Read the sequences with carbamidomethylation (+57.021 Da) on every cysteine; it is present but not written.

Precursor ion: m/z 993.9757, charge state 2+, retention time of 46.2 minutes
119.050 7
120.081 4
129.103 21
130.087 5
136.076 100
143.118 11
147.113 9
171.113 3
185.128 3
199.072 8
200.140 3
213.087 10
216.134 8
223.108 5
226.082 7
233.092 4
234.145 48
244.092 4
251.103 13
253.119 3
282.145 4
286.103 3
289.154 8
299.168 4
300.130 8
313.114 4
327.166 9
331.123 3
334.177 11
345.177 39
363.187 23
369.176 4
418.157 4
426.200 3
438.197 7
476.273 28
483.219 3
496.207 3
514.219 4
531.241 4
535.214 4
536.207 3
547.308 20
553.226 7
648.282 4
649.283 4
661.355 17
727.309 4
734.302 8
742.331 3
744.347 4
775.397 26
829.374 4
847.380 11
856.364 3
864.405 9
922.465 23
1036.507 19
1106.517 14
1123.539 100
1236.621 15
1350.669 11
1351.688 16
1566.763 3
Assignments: 147.113 -> y1+; 234.145 -> y2+; 363.187 -> y3+; 476.273 -> y4+; 547.308 -> y5+; 661.355 -> y6+; 775.397 -> y7+; 922.465 -> y8+; 1036.507 -> y9+; 1123.539 -> y10+; 1236.621 -> y11+; 1350.669 -> y12+; 171.113 -> b2+; 334.177 -> b3+; 864.405 -> b8+; 129.103 -> y1-H2O+; 130.087 -> y1-NH3+; 216.134 -> y2-H2O+; 345.177 -> y3-H2O+; 1106.517 -> y10-NH3+; 734.302 -> b7-NH3+; 847.380 -> b8-NH3+; 143.118 -> a2+; 185.128 -> int(AL); 223.108 -> int(YS-CO); 226.082 -> int(EN-H2O); 233.092 -> int(YS-H2O); 244.092 -> int(EN); 251.103 -> int(YS); 300.130 -> int(NNA); 313.114 -> int(SEN-H2O); 331.123 -> int(SEN); 418.157 -> int(SSEN); 120.081 -> immonium F; 136.076 -> immonium Y
Sequence: GLYSSENISNFNNALESK
Estimated probability: 0.99
Other contenders: none
Modified residues: none; Molecular formula: C85H131N23O32; Precursor mass error: +1.9 ppm; Share of listed intensity explained: 81%; Taxon: Homo sapiens; Precursor neutral mass: 1985.937 Da

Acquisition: Derived from Homo sapiens. Fragmentation mode: HCD.